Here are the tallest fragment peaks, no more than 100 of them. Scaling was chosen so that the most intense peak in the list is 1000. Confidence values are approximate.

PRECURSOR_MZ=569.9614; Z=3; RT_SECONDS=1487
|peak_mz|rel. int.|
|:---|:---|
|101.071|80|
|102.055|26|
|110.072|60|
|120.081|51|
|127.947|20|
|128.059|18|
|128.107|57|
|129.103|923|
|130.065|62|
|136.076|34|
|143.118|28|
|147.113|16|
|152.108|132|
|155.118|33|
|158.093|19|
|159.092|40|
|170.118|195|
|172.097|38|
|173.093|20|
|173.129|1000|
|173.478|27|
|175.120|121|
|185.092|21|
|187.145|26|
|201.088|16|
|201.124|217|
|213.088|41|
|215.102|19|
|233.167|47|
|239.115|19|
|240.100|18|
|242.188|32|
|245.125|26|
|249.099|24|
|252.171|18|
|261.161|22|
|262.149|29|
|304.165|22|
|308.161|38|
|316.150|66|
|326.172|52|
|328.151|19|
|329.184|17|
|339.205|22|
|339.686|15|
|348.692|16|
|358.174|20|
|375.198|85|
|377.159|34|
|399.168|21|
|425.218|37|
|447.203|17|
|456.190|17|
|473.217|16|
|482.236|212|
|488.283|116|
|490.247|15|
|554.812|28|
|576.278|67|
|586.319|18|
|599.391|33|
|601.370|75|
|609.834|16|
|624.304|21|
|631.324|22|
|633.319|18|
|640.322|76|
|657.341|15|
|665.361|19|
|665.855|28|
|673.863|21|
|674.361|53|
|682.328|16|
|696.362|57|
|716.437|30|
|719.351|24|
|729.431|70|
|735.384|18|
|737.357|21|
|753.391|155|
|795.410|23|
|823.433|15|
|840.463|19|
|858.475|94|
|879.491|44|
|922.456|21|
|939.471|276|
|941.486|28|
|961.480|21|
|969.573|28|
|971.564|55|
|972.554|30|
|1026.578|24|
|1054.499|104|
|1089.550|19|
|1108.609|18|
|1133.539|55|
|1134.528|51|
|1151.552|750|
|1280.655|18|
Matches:
* TVDLKPDWGK(+86.04)GYSR, 0.90
Molecular formula: C77H118N20O24
Calculated mass: 1706.8628 Da
Error: -0.2 ppm
Matched intensity: 52%
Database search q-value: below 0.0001
Species: Mus musculus
Measured neutral mass: 1706.862 Da
Assignments: y1 175.120 | y2 262.149 | y3 425.218 | y4 482.236 | y5 696.362 | y5 2+ 348.692 | y6 753.391 | y7 939.471 | y8 1054.499 | y9 1151.552 | y9 2+ 576.278 | y10 2+ 640.322 | b2 201.124 | b3 316.150 | y1-NH3 158.093 | y2-NH3 245.125 | y5-H2O 2+ 339.686 | y6-H2O 735.384 | y7-NH3 922.456 | y9-H2O 1133.539 | y9-NH3 1134.528 | y10-H2O 2+ 631.324 | y13-NH3 2+ 795.410 | a2 173.129 | internal-PD-CO 185.092 | internal-PD 213.088 | internal-VD 215.102 | internal-LK 242.188 | internal-GK(+86.04)G 329.184 | internal-PDW 399.168 | internal-PDWG 456.190 | immonium Y 136.076 | immonium W 159.092

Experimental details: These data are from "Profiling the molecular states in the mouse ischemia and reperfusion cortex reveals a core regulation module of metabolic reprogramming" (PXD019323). Sample source (organism): Mus musculus. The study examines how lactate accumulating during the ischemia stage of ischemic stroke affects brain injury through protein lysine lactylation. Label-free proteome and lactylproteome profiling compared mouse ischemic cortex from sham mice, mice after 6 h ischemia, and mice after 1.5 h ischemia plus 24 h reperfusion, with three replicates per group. Brain tissue lysed in 8 M urea, reduced, alkylated, trypsin digested; lactylpeptides enriched with pan anti-lactyllysine antibody beads; nanoLC (EASY-nLC 1000, 15 cm C18) on Q Exactive Plus, DDA top 12. Enzymatic digestion was performed using trypsin. Mass spectrometer: Q Exactive Plus. Fragmentation method: HCD.